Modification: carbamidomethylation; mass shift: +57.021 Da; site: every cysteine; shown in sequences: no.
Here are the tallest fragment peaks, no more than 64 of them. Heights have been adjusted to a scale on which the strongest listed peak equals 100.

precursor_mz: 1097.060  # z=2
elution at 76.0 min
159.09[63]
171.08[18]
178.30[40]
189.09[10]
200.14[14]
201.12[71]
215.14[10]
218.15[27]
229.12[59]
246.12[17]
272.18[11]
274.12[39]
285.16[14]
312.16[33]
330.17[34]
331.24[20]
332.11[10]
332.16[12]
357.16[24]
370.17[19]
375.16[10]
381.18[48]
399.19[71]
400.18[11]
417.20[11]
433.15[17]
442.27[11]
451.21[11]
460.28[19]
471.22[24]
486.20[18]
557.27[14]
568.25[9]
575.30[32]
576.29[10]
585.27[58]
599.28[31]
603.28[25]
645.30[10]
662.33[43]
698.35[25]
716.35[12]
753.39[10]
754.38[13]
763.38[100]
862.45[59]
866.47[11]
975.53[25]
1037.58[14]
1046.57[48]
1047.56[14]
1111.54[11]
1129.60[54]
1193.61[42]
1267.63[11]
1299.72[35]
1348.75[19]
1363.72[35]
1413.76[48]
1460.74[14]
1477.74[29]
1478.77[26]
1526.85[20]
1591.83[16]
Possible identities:
1. DLTSWINGIM[+15.9949]ALVTSDELAK - very high
Mods: oxidation on M10
Molecular formula: C96H157N23O33S
Calculated monoisotopic mass: 2192.1035 Da
Intensity explained: 75%
Backbone bonds with an ion: 16 of 19
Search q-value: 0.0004
Order not shown by the fragments: D1-L2, G8-I9, A19-K20
Peaks accounted for: 159.09 -> W immonium; 171.08 -> int(TS-H2O); 189.09 -> int(TS); 200.14 -> y2-H2O; 201.12 -> a2; 215.14 -> int(LT); 218.15 -> y2; 229.12 -> b2; 246.12 -> int(SW-CO); 274.12 -> int(SW); 285.16 -> int(ING); 312.16 -> b3-H2O; 330.17 -> b3; 331.24 -> y3; 332.11 -> int(SDE); 332.16 -> int(IM[+15.9949]A); 399.19 -> b4-H2O; 417.20 -> b4; 433.15 -> int(TSDE); 442.27 -> y4-H2O; 460.28 -> y4; 575.30 -> y5; 585.27 -> b5-H2O; 603.28 -> b5; 645.30 -> y6-NH3; 662.33 -> y6; 698.35 -> b6-H2O; 716.35 -> b6; 763.38 -> y7; 862.45 -> y8; 975.53 -> y9; 1046.57 -> y10; 1129.60 -> y11-CH4SO; 1193.61 -> y11; 1299.72 -> y13-CH4SO; 1363.72 -> y13; 1413.76 -> y14-CH4SO; 1460.74 -> y14-NH3; 1477.74 -> y14; 1526.85 -> y15-CH4SO

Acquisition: Protease used: trypsin. Instrument for these spectra: Orbitrap Fusion Lumos.